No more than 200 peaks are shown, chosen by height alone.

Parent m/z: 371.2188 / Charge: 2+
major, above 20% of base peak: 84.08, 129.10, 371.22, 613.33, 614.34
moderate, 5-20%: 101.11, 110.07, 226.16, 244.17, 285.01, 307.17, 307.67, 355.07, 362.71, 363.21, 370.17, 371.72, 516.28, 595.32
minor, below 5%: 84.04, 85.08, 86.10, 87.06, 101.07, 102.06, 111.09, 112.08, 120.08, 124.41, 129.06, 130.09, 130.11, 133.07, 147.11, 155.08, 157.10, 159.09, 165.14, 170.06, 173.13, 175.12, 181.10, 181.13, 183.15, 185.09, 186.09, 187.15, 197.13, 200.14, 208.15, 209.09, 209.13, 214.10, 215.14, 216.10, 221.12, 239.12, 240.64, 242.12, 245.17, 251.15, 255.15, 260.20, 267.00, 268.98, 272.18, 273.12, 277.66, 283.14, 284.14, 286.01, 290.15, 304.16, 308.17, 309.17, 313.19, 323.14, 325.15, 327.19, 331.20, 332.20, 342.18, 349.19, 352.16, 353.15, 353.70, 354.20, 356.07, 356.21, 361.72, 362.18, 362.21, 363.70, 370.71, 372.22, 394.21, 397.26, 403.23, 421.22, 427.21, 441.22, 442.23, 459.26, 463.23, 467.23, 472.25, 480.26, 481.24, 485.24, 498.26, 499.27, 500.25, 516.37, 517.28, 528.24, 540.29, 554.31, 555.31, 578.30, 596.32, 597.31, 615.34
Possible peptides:
- KPGQSPK	probable, 90%
Modified residues: none; Monoisotopic mass: 740.4181 Da; Precursor mass error: +6.7 ppm; Matched intensity: 78%; Backbone bonds with an ion: 6 of 6; Measured neutral mass: 740.423 Da; Order not fixed by the main ion series: none
Peak labels: 84.04 -> immonium Q-NH3 | 84.08 -> immonium K-NH3 | 85.08 -> immonium K-NH3 13C | 101.07 -> immonium Q | 101.11 -> a1 | 129.10 -> y1-H2O | 130.09 -> y1-NH3 | 130.11 -> y1-H2O 13C | 147.11 -> y1 | 155.08 -> internal PG | 157.10 -> internal SP-CO | 185.09 -> internal SP | 186.09 -> internal GQ | 208.15 -> b2-H2O | 209.13 -> b2-NH3 | 216.10 -> internal QS | 226.16 -> b2 | 244.17 -> y2 | 245.17 -> y2 13C | 273.12 -> internal GQS | 283.14 -> internal PGQ | 284.14 -> internal PGQ 13C | 307.17 -> y6++ | 307.67 -> y6++ 13C | 308.17 -> y6++ 13C2 | 313.19 -> y3-H2O | 331.20 -> y3 | 332.20 -> y3 13C | 362.21 -> p-H2O++ | 362.71 -> p-NH3++ | 363.21 -> p-NH3++ 13C | 370.17 -> internal PGQS | 371.22 -> p++ | 371.72 -> p++ 13C | 372.22 -> p++ 13C2 | 394.21 -> b4-NH3 | 459.26 -> y4 | 467.23 -> internal PGQSP | 480.26 -> b5-H2O | 481.24 -> b5-NH3 | 516.28 -> y5 | 517.28 -> y5 13C | 595.32 -> b6 | 613.33 -> y6 | 614.34 -> y6 13C | 615.34 -> y6 13C2

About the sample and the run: The sample originates from Homo sapiens. Sample details: strain: MDA-MB-231; material: cells; genotype: stable expression of Flag-UFL1; treatment: MG132; anti-Flag pull-down of Flag-UFL1; time: 6 h MG132; extract: anti-Flag immunoprecipitate, in-gel tryptic digest. The digestion used trypsin. The instrument in this experiment was Q Exactive; ions were fragmented by HCD.